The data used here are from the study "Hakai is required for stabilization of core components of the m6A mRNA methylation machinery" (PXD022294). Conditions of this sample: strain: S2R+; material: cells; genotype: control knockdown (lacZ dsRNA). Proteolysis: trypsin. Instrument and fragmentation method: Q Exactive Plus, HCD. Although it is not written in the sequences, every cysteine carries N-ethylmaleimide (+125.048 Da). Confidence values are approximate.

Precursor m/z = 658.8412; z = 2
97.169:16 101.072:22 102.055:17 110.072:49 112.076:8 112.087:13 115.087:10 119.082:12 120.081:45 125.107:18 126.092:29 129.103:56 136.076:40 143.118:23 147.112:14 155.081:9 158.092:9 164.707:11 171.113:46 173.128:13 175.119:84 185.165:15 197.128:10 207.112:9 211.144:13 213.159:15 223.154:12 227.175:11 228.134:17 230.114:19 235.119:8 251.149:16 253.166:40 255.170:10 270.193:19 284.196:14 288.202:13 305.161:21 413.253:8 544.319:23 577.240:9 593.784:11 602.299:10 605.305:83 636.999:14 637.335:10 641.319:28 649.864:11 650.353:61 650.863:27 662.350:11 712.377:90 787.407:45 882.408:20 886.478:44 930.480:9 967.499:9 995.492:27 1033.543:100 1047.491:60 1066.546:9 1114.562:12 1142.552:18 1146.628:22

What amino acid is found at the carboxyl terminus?
Arginine (R).

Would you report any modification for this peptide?
No, none.

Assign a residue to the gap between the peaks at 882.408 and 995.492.
Difference 113.084, in line with leucine or isoleucine (L/I) (residue mass 113.084).

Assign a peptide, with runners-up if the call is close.
LRGYDYGGIFR (prob. 0.99)

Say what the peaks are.
ion	m/z
Imm-R-NH3	112.09
Imm-F	120.08
Imm-Y	136.08
y(1)-NH3	158.09
y(1)	175.12
int. GGI	228.13
b(2)-NH3	253.17
b(2)	270.19
y(2)-NH3	305.16
y(10)-NH3(2+)	593.78
y(10)(2+)	602.30
b(5)	605.31
y(6)	712.38
b(8)	882.41
a(9)	967.50
b(9)	995.49
y(9)	1047.49

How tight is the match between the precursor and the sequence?
The error is +0.4 ppm, given a calculated m/z of 658.8409.